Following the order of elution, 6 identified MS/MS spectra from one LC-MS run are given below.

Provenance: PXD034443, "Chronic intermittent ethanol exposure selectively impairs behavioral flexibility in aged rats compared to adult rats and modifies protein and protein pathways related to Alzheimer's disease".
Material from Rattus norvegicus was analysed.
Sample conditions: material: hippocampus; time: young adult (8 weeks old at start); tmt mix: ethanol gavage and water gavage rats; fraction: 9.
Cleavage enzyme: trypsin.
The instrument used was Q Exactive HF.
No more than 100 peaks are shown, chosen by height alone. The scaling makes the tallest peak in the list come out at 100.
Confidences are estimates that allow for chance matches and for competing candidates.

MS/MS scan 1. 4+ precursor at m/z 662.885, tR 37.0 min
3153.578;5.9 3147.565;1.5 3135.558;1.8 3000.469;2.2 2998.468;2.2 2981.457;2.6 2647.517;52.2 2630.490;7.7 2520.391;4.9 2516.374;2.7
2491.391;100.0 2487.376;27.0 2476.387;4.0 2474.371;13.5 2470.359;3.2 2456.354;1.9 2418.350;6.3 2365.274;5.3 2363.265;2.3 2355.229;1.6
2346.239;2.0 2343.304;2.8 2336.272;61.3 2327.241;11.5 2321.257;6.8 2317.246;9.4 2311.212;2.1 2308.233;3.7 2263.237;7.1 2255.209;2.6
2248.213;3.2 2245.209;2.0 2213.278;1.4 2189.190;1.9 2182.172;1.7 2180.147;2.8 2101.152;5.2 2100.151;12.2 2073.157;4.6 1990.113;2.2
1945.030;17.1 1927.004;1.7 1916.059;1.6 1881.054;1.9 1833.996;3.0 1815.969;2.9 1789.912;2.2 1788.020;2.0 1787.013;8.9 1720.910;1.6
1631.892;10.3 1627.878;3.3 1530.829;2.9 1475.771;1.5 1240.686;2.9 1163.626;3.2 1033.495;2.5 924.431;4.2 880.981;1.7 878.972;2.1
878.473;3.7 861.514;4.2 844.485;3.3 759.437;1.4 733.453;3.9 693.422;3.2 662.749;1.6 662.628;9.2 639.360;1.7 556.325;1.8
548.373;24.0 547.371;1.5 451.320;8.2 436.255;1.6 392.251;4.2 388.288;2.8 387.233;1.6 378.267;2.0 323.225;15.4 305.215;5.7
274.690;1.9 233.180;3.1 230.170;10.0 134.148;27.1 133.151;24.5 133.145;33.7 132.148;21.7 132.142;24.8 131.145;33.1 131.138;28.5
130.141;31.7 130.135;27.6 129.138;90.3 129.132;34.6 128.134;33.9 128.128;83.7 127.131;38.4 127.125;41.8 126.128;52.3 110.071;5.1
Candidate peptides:
- (tmtpro)-MK(tmtpro)NEEK(tmtpro)DQGQPK(tmtpro) (confidence 90%)
Cleavages seen: 7 of 11 | Neutral mass: 2647.511 Da
Peak identities:
  126.128 reporter
  127.125 reporter
  127.131 reporter
  128.128 reporter
  128.134 reporter
  129.132 reporter
  129.138 reporter
  130.135 reporter
  130.141 reporter
  131.138 reporter
  131.145 reporter
  132.142 reporter
  132.148 reporter
  133.145 reporter
  133.151 reporter
  134.148 reporter
  274.690 y2++
  305.215 intact tag
  436.255 b1+
  451.320 y1+
  548.373 y2+
  556.325 b4++
  639.360 b8+++
  733.453 y4+
  844.485 y5-NH3+
  861.514 y5+
  1240.686 b5+
  1916.059 b8+
  2213.278 y11+

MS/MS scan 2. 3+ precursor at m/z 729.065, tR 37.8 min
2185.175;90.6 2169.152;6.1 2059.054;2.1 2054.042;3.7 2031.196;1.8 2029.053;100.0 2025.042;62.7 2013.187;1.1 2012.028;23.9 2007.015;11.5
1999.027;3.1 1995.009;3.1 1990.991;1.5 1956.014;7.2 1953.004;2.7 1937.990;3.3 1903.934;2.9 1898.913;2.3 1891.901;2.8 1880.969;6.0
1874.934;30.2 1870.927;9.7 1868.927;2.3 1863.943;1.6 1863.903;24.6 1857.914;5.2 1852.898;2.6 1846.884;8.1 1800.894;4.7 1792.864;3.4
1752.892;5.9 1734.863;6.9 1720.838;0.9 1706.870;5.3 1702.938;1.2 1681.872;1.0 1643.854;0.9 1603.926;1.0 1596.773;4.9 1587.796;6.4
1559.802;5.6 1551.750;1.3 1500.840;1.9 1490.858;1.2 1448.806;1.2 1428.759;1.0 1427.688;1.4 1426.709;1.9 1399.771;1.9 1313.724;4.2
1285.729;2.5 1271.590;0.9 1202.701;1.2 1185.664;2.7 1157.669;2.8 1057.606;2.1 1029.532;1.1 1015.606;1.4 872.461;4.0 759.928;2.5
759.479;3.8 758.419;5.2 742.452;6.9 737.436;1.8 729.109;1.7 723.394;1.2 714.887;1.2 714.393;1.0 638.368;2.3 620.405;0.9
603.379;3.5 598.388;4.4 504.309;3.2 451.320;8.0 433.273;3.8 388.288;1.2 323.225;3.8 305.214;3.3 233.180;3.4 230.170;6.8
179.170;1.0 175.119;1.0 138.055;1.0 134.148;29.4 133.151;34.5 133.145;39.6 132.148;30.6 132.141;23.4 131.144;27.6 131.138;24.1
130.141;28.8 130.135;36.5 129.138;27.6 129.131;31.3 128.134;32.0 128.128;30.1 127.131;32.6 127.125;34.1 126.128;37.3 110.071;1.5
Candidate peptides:
- (tmtpro)-QAVRPSNQQNC(cam)FK(tmtpro) (confidence 90%)
Cleavages seen: 10 of 12 | Neutral mass: 2184.173 Da
Peak identities:
  126.128 reporter
  127.125 reporter
  127.131 reporter
  128.128 reporter
  128.134 reporter
  129.131 reporter
  129.138 reporter
  130.135 reporter
  130.141 reporter
  131.138 reporter
  131.144 reporter
  132.141 reporter
  132.148 reporter
  133.145 reporter
  133.151 reporter
  134.148 reporter
  305.214 intact tag
  433.273 b1+
  451.320 y1+
  504.309 b2+
  598.388 y2+
  603.379 b3+
  714.393 b10++
  723.394 parent-NH3+++
  742.452 b4-NH3+
  758.419 y3+
  759.479 b4+
  872.461 y4+
  1057.606 b7+
  1157.669 a8+
  1185.664 b8+
  1285.729 a9+
  1313.724 b9+
  1426.709 y9+
  1559.802 a11+
  1587.796 b11+
  1681.872 y11+
  1706.870 a12+
  1734.863 b12+
  2185.175 parent+

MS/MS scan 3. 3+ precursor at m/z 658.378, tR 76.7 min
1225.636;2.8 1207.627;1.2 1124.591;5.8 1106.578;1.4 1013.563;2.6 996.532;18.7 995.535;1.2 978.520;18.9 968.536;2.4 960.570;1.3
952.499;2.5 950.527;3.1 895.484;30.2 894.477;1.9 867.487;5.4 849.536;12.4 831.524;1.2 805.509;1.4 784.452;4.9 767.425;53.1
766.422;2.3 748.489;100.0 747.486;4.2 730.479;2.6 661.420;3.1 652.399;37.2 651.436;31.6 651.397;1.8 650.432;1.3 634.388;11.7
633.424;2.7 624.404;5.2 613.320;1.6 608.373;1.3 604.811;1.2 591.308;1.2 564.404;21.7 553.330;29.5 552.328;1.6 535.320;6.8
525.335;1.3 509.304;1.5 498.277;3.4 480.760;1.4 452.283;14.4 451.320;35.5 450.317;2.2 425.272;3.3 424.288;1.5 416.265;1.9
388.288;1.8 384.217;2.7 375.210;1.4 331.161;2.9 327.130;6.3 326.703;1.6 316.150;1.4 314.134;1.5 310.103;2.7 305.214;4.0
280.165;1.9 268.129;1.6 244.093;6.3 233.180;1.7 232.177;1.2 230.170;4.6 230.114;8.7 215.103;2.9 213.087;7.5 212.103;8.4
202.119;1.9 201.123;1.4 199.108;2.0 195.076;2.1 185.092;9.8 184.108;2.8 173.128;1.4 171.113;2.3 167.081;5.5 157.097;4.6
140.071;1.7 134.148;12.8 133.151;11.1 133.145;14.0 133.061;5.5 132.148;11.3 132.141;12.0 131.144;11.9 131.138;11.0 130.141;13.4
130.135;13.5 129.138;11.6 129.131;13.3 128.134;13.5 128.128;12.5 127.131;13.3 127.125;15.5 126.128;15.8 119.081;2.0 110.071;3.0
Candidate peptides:
- (tmtpro)-FTVDQTQTPSLK(tmtpro) (confidence 99%)
Cleavages seen: 11 of 11 | Neutral mass: 1972.112 Da
Peak identities:
  126.128 reporter
  127.125 reporter
  127.131 reporter
  128.128 reporter
  128.134 reporter
  129.131 reporter
  129.138 reporter
  130.135 reporter
  130.141 reporter
  131.138 reporter
  131.144 reporter
  132.141 reporter
  132.148 reporter
  133.145 reporter
  133.151 reporter
  134.148 reporter
  157.097 internal PS-CO
  167.081 internal PS-H2O
  171.113 internal TP-CO
  173.128 internal TV-CO
  185.092 internal PS
  199.108 internal TP
  201.123 internal TV
  202.119 internal QT-CO
  212.103 internal QT-H2O
  215.103 internal VD
  230.114 internal QT
  244.093 internal DQ
  305.214 intact tag
  316.150 internal TVD
  331.161 internal TQT
  416.265 y5-H2O++
  424.288 a1+
  425.272 y5++
  451.320 y1+
  452.283 b1+
  525.335 a2+
  535.320 b2-H2O+
  553.330 b2+
  564.404 y2+
  624.404 a3+
  633.424 y3-H2O+
  634.388 b3-H2O+
  651.436 y3+
  652.399 b3+
  730.479 y4-H2O+
  748.489 y4+
  767.425 b4+
  831.524 y5-H2O+
  849.536 y5+
  867.487 a5+
  895.484 b5+
  960.570 y6-NH3+
  968.536 a6+
  978.520 b6-H2O+
  996.532 b6+
  1106.578 b7-H2O+
  1124.591 b7+
  1207.627 b8-H2O+
  1225.636 b8+

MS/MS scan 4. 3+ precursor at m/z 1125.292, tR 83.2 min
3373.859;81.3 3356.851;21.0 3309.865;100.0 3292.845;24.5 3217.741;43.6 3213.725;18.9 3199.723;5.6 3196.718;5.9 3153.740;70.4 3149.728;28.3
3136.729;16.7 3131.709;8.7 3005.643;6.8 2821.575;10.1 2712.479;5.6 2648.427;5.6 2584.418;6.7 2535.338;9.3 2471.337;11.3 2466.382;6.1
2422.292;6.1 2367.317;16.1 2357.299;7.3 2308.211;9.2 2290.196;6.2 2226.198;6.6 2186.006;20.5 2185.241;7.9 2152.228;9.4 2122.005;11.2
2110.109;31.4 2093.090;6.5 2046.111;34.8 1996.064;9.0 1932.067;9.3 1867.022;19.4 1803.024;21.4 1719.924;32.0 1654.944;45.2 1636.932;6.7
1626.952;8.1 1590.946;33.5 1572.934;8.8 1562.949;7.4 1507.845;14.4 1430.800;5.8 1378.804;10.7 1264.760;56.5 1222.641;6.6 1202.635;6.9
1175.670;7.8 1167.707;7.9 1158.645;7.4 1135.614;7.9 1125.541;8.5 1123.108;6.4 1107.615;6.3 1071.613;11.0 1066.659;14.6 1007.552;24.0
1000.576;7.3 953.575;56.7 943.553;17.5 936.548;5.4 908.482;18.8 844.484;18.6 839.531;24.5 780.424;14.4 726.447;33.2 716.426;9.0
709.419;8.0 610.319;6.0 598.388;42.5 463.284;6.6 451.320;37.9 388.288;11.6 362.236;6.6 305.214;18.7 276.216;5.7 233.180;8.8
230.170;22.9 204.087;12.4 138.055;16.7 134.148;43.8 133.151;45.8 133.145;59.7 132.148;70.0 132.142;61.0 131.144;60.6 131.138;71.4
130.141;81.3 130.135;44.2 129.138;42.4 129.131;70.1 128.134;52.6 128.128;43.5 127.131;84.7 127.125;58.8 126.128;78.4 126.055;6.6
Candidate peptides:
- (tmtpro)-GTM(ox)GLQVGASK(tmtpro)PDENPTINLQFK(tmtpro) (confidence 99%)
Cleavages seen: 19 of 22 | Neutral mass: 3372.854 Da
Peak identities:
  126.128 reporter
  127.125 reporter
  127.131 reporter
  128.128 reporter
  128.134 reporter
  129.131 reporter
  129.138 reporter
  130.135 reporter
  130.141 reporter
  131.138 reporter
  131.144 reporter
  132.142 reporter
  132.148 reporter
  133.145 reporter
  133.151 reporter
  134.148 reporter
  305.214 intact tag
  362.236 b1+
  451.320 y1+
  463.284 b2+
  598.388 y2+
  610.319 b3+
  709.419 y3-NH3+
  716.426 b5-CH4SO+
  726.447 y3+
  780.424 b5+
  839.531 y4+
  844.484 b6-CH4SO+
  908.482 b6+
  936.548 y5-NH3+
  943.553 b7-CH4SO+
  953.575 y5+
  1000.576 b8-CH4SO+
  1007.552 b7+
  1066.659 y6+
  1071.613 b9-CH4SO+
  1107.615 a9+
  1135.614 b9+
  1158.645 b10-CH4SO+
  1167.707 y7+
  1202.635 b18-NH3++
  1222.641 b10+
  1264.760 y8+
  1378.804 y9+
  1507.845 y10+
  1590.946 b11-CH4SO+
  1626.952 a11+
  1636.932 b11-H2O+
  1654.944 b11+
  1719.924 y12+
  1803.024 b13-CH4SO+
  1867.022 b13+
  1932.067 b14-CH4SO+
  1996.064 b14+
  2046.111 b15-CH4SO+
  2093.090 b15-NH3+
  2110.109 b15+
  2152.228 y13+
  2290.196 b17-H2O+
  2308.211 b17+
  2357.299 b18-CH4SO+
  2367.317 y16+
  2466.382 y17+
  2471.337 b19-CH4SO+
  2535.338 b19+
  2584.418 b20-CH4SO+
  2648.427 b20+
  2712.479 b21-CH4SO+
  3373.859 parent+

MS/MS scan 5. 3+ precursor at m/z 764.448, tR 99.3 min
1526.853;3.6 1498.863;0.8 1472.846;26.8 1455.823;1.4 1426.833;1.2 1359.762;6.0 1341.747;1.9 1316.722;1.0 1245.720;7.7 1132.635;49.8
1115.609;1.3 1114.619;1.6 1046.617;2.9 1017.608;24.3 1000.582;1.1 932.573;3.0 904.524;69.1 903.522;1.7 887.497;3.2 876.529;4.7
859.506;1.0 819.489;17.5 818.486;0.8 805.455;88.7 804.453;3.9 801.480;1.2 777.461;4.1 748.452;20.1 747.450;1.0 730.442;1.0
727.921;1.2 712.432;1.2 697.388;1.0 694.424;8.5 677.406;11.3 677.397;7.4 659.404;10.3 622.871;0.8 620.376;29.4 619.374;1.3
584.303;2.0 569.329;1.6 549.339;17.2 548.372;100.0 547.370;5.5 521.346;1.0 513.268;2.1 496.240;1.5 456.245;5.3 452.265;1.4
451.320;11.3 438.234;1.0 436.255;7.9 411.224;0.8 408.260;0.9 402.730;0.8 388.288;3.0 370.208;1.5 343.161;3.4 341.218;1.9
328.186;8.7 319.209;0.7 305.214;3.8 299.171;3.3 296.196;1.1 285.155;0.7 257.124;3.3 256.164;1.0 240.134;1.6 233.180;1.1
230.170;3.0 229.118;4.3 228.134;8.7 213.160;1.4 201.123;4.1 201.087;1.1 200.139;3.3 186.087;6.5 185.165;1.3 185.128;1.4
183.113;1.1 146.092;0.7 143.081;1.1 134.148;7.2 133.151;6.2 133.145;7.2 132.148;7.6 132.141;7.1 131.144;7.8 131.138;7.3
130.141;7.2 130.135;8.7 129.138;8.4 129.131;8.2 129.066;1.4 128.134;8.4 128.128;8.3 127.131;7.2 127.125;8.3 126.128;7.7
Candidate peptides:
- (tmtpro)-MIAGQVLDINLAAEPK(tmtpro) (confidence 99%)
Cleavages seen: 14 of 15 | Neutral mass: 2290.322 Da
Peak identities:
  126.128 reporter
  127.125 reporter
  127.131 reporter
  128.128 reporter
  128.134 reporter
  129.066 internal AG
  129.131 reporter
  129.138 reporter
  130.135 reporter
  130.141 reporter
  131.138 reporter
  131.144 reporter
  132.141 reporter
  132.148 reporter
  133.145 reporter
  133.151 reporter
  134.148 reporter
  143.081 internal AA
  185.128 internal IA
  185.165 internal VL-CO
  186.087 internal GQ
  200.139 internal QV-CO
  201.087 internal AE
  201.123 internal LD-CO
  213.160 internal VL
  228.134 internal QV
  229.118 internal LD
  256.164 internal LAA
  257.124 internal AGQ
  285.155 internal GQV
  299.171 internal NLA
  305.214 intact tag
  328.186 internal VLD
  341.218 internal QVL
  343.161 internal DIN
  370.208 internal IAGQ
  408.260 a1+
  436.255 b1+
  451.320 y1+
  456.245 internal QVLD
  521.346 a2+
  548.372 y2+
  549.339 b2+
  620.376 b3+
  659.404 y3-H2O+
  677.397 b4+
  730.442 y4-H2O+
  748.452 y4+
  777.461 a5+
  801.480 y5-H2O+
  805.455 b5+
  819.489 y5+
  876.529 a6+
  887.497 b6-NH3+
  904.524 b6+
  932.573 y6+
  1000.582 b7-NH3+
  1017.608 b7+
  1046.617 y7+
  1114.619 b8-H2O+
  1115.609 b8-NH3+
  1132.635 b8+
  1245.720 b9+
  1341.747 b10-H2O+
  1359.762 b10+
  1455.823 b11-NH3+
  1472.846 b11+
  1526.853 b12-NH3+

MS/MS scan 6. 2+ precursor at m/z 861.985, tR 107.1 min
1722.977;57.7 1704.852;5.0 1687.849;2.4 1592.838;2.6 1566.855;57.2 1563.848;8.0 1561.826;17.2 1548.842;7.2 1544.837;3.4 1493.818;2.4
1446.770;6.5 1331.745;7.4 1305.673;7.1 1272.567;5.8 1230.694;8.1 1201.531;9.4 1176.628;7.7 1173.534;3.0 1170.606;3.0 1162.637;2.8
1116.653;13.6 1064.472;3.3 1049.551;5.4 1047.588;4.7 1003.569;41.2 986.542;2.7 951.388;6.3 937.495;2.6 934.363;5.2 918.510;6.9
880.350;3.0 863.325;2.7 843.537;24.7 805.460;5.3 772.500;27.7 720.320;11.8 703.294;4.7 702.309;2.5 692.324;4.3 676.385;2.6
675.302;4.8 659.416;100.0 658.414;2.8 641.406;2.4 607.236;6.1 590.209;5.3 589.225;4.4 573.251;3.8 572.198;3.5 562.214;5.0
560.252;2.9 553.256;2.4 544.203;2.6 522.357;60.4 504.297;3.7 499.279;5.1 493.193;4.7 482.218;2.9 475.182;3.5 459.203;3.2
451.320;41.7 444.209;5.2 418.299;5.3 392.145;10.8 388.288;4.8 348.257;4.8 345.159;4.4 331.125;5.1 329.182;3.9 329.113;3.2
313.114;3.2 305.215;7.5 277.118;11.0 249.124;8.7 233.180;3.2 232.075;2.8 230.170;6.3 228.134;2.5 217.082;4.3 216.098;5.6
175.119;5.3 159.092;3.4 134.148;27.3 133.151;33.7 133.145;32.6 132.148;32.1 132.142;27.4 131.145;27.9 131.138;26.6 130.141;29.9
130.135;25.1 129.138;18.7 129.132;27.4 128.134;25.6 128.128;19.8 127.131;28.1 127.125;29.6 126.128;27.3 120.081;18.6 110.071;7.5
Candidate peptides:
- (tmtpro)-LEELEMLVSSLR (confidence 90%)
Cleavages seen: 7 of 11 | Neutral mass: 1721.955 Da
Peak identities:
  126.128 reporter
  127.125 reporter
  127.131 reporter
  128.128 reporter
  128.134 reporter
  129.132 reporter
  129.138 reporter
  130.135 reporter
  130.141 reporter
  131.138 reporter
  131.145 reporter
  132.142 reporter
  132.148 reporter
  133.145 reporter
  133.151 reporter
  134.148 reporter
  175.119 y1+
  305.215 intact tag
  418.299 b1+
  676.385 b3+
  805.460 y7+
  918.510 b5+
  1047.588 y9+
  1049.551 b6+
  1162.637 b7+
  1176.628 y10+
  1305.673 y11+
  1548.842 b11+